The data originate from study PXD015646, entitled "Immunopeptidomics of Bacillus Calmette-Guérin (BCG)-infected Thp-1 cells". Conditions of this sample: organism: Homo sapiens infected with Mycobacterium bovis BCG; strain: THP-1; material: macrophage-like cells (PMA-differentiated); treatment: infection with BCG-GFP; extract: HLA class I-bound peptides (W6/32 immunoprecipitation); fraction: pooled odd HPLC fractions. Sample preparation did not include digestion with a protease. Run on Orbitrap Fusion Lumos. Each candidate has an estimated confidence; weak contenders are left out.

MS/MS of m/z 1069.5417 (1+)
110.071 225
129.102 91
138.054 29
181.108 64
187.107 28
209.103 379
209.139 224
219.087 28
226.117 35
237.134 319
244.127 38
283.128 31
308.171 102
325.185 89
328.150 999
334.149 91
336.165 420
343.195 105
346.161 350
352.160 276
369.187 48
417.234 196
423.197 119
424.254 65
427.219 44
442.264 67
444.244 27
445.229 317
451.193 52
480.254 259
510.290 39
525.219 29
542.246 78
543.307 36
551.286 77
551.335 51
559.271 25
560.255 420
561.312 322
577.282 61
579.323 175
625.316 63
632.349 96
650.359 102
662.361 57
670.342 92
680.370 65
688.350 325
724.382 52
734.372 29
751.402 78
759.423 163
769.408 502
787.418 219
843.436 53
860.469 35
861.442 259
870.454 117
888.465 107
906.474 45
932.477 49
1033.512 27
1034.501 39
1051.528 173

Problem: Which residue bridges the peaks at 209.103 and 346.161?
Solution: The spacing comes out at 137.058. That corresponds to histidine (H), residue mass 137.059.

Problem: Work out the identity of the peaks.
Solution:
769.408	b7-H2O
560.255	b5
209.103	b2
346.161	b3
688.350	b6
237.134	internal HV
445.229	b4
352.160	internal HVD
480.254	internal HVDK
861.442	y7
110.071	immonium H
209.139	internal HV-CO
787.418	b7
417.234	a4
1051.528	p-H2O
759.423	a7
423.197	internal AHVD
870.454	b8-H2O
888.465	b8
343.195	internal VDK
308.171	internal AHV
670.342	b6-H2O
542.246	b5-H2O
442.264	internal VDKV
181.108	a2
625.316	y5
843.436	y7-H2O
724.382	y6
932.477	y8
427.219	b4-H2O
510.290	y4
244.127	internal DK
860.469	a8
283.128	y2
444.244	internal DKVT

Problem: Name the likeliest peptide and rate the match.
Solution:
- HAHVDKVTY | 99%

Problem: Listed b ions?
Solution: b2, b3, b4, b5, b6, b7 and b8.

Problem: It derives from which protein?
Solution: 2-oxoglutarate and iron-dependent oxygenase domain-containing protein 3 (OGFOD3, Q6PK18, Homo sapiens), residues 228 to 236.